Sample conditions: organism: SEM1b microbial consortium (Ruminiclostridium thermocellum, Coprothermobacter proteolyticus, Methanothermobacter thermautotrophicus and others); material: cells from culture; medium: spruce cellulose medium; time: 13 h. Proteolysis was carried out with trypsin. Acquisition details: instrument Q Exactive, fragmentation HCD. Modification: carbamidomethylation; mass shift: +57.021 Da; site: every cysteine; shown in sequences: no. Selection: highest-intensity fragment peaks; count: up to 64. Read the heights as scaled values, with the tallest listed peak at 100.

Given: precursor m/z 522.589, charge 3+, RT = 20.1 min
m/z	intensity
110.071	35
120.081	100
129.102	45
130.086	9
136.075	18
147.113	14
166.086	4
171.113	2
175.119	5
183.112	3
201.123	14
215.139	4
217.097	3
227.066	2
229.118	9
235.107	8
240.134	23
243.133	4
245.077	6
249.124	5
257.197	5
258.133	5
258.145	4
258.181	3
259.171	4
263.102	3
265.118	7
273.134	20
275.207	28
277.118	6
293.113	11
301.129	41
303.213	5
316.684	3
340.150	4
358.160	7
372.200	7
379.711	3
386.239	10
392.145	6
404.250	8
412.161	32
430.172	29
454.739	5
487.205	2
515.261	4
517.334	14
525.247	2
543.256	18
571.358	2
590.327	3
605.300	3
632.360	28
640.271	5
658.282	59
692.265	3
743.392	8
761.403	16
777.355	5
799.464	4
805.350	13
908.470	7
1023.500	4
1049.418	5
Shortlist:
* HYEIDFEDLEKK - near certain
Mods: none
Elemental formula: C71H104N16O24
Explained intensity: 94%
Backbone bonds with an ion: 10 of 11
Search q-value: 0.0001
Protein's organism: Acetivibrio thermocellus
Residues the ladder does not order: H1-Y2
Peaks accounted for:
147.113: y1
275.207: y2
404.250: y3
517.334: y4
259.171: y4++
632.360: y5
316.684: y5++
761.403: y6
908.470: y7
454.739: y7++
1023.500: y8
301.129: b2
430.172: b3
543.256: b4
658.282: b5
805.350: b6
1049.418: b8
129.102: y1-H2O
130.086: y1-NH3
257.197: y2-H2O
258.181: y2-NH3
386.239: y3-H2O
743.392: y6-H2O
372.200: y6-H2O++
412.161: b3-H2O
525.247: b4-H2O
640.271: b5-H2O
273.134: a2
515.261: a4
777.355: a6
201.123: ID-CO internal
215.139: EI-CO internal
227.066: ED-H2O internal
229.118: ID internal
235.107: DF-CO internal
240.134: EK-H2O internal
243.133: EI internal
245.077: ED internal
249.124: FE-CO internal
258.145: EK internal
263.102: DF internal
265.118: YE-CO internal
277.118: FE internal
293.113: YE internal
340.150: EID-H2O internal
358.160: EID internal
392.145: DFE internal
487.205: EDLE internal
110.071: H immonium
120.081: F immonium
136.075: Y immonium